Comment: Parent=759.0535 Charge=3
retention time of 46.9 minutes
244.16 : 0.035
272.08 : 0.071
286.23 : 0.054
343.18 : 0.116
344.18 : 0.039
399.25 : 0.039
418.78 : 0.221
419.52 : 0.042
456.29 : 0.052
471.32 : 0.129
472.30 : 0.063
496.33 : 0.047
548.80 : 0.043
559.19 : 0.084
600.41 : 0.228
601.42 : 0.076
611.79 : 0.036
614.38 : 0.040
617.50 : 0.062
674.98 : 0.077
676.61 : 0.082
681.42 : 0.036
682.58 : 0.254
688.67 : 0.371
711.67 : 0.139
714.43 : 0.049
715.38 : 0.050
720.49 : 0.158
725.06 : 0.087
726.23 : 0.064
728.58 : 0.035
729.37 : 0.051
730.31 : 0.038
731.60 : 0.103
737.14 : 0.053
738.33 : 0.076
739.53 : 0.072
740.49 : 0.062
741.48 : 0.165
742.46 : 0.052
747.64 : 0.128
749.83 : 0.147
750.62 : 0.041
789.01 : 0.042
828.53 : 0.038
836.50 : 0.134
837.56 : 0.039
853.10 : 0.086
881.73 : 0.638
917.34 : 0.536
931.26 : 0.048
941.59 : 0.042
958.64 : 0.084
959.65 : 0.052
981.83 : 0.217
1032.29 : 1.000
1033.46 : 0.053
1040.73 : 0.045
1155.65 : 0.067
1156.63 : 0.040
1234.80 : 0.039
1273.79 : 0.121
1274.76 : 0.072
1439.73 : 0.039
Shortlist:
- VLTEAGQDLDHPYPPAVPEAR | 99%
Mods: none; Elemental formula: C101H155N27O33; Calculated mass: 2274.1281 Da; Precursor mass error: +4.7 ppm; Bonds covered: 10 of 20; Organism: Acidithiobacillus caldus; Precursor neutral mass: 2274.139 Da; Order taken from the database: V1-L2, G6-Q7, P12-Y13, P14-R21
What each peak is: 1032.29: y19^2+, 881.73: y16^2+, 917.34: y17^2+, 688.67: y19^3+, 418.78: y8^2+, 981.83: y18^2+, 720.49: b13^2+, 836.50: y8, 731.60: y13^2+, 853.10: y15^2+ or b16^2+, 674.98: y12^2+, 617.50: y11^2+, 496.33: b5-H2O, 548.80: y10^2+, 789.01: y14^2+, 837.56: y8 iso1, 1439.73: b13, 681.42: b7-H2O

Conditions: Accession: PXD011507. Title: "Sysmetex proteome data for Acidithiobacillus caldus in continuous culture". The sample originates from Acidithiobacillus caldus. Recorded for this sample: strain: DSM 8584; genome: GCF_000175575.2; setting: axenic continuous culture, 38 °C; medium: Mackintosh basal salt medium with 5 mM potassium tetrathionate, pH 2.0. Digestion protease: trypsin. Setup: LTQ Orbitrap Elite, CID. Fragment masses are of low resolution, good to about 0.5 m/z.